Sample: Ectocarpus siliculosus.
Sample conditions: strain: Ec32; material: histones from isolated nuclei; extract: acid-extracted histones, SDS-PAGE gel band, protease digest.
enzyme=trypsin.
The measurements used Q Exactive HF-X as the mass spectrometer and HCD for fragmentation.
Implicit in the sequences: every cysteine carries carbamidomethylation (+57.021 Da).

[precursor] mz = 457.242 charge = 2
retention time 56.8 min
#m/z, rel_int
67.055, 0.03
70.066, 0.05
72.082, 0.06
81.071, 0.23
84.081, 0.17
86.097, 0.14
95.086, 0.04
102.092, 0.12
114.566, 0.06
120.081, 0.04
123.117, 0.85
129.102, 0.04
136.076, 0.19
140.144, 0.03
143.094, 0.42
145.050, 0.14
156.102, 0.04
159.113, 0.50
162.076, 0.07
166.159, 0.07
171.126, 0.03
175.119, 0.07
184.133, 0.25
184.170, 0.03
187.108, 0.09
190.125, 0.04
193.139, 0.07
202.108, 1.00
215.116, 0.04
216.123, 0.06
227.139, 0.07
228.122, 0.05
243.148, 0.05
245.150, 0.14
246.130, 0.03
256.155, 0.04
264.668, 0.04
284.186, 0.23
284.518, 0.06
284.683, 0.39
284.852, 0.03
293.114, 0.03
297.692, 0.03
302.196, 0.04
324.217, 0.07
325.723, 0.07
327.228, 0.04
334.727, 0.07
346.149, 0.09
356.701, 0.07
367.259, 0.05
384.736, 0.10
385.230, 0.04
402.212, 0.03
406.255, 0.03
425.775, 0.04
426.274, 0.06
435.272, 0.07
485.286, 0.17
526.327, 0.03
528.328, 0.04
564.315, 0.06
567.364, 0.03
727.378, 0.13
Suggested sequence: SVYEFLR
Probability: 95%
PTMs: none | Cleavages seen: 4 of 6 | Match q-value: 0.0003 | Neutral mass: 912.469 Da | Residues the ladder does not order: S1-V2, F5-L6
Peak assignments: 159.113 a2 | 136.076 immonium Y | 86.097 immonium L/I | 727.378 y5 | 187.108 b2 | 435.272 y3 | 175.119 y1 | 564.315 y4 | 72.082 immonium V | 120.081 immonium F